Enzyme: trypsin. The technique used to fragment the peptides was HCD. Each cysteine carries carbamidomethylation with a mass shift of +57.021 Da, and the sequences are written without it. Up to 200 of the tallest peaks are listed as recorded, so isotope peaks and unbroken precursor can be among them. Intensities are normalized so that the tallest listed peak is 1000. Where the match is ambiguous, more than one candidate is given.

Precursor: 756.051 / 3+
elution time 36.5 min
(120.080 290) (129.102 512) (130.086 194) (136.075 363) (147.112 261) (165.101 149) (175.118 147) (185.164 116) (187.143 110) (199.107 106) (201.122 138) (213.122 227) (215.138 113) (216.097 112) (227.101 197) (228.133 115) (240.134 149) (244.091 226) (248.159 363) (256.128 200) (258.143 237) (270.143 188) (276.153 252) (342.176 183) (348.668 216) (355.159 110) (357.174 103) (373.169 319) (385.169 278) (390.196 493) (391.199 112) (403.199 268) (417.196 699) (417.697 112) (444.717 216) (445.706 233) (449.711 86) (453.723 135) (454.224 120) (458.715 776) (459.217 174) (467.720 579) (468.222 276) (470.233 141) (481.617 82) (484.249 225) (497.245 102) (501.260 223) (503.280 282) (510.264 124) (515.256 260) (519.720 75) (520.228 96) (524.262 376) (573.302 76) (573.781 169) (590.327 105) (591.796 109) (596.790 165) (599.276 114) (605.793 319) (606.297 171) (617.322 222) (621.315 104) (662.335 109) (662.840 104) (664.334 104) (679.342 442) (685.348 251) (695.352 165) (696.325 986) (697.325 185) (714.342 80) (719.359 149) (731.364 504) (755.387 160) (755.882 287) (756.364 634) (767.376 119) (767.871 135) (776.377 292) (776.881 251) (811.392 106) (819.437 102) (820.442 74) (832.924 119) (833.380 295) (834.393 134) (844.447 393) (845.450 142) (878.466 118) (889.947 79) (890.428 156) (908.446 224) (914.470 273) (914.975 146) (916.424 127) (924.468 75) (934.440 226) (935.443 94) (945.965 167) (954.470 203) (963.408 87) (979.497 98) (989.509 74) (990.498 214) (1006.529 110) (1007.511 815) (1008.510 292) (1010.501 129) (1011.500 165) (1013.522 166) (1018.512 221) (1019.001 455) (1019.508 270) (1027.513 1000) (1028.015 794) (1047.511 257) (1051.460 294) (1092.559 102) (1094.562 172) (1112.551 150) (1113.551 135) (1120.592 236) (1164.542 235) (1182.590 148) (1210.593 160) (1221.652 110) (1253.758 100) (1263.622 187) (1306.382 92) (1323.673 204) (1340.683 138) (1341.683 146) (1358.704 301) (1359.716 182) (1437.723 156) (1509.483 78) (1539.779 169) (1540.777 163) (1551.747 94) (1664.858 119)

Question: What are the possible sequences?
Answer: (+43.01)-AVPETRPNHTIYINNLNEK (90%)

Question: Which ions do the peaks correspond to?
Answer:
y1-18 129.102
y1-17 130.086
Y immonium 136.075
y1 147.112
y2-18 258.143
y2 276.153
internal INN 342.176
internal LNE 357.174
y3-17 373.169
y3 390.196
y3 isotope 391.199
internal PETR 484.249
y4 503.280
internal HTIY 515.256
b10^2+ 573.781
y5 617.322
b11-18^2+ 621.315
b6-18 679.342
y6-17 714.342
y6 731.364
y7 844.447
y7 isotope 845.450
b8 908.446
y8 1007.511
y8 isotope 1008.510
y17-17^2+ 1018.512
y9 1120.592
y11-18 1340.683
y11-17 1341.683
y11 1358.704
y11 isotope 1359.716